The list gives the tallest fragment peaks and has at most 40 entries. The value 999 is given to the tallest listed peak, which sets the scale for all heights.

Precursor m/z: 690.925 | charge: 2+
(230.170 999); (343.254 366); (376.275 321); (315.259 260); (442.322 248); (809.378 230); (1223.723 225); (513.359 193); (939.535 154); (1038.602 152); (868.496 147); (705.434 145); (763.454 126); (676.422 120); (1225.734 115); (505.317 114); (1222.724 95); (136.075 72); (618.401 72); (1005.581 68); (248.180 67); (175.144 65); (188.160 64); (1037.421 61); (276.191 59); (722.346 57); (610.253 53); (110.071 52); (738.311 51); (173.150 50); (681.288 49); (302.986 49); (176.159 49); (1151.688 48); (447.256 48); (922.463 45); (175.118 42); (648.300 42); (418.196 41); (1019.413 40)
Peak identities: y1 +K[TMT6plex] = 376.275, y2 +E = 505.317, y3 +I = 618.401, y4 +S = 705.434, y5 +Y = 868.496, y6 +A = 939.535, y7 +V = 1038.602, b1 +[TMT6plex]-I = 343.254, b2 +V = 442.322, b3 +A = 513.359, b4 +Y = 676.422, b5 +S = 763.454, b7 +IE = 1005.581, a1 = 315.259, imm(Y) = 136.075, cleaved tag = 230.170
Interpretation: [TMT6plex]-IVAYSIEK[TMT6plex]
Match confidence: confident
Bonds covered: 7 of 7 | Source protein: Titin (TTN, A0A5F5PKC5) | Organism: Equus caballus

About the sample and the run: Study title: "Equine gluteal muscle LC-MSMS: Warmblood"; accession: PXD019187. The biological source of the sample is Equus caballus. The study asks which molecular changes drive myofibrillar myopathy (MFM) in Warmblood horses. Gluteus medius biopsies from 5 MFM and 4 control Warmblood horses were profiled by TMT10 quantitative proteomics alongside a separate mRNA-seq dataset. Sample details: strain: Warmblood; material: gluteus medius muscle; mixed groups: myofibrillar myopathy and control horses in one TMT10 set; extract: RIPA buffer protein extract, tryptic peptides. Enzymatic digestion was performed using trypsin. Instrument for these spectra: Q Exactive HF.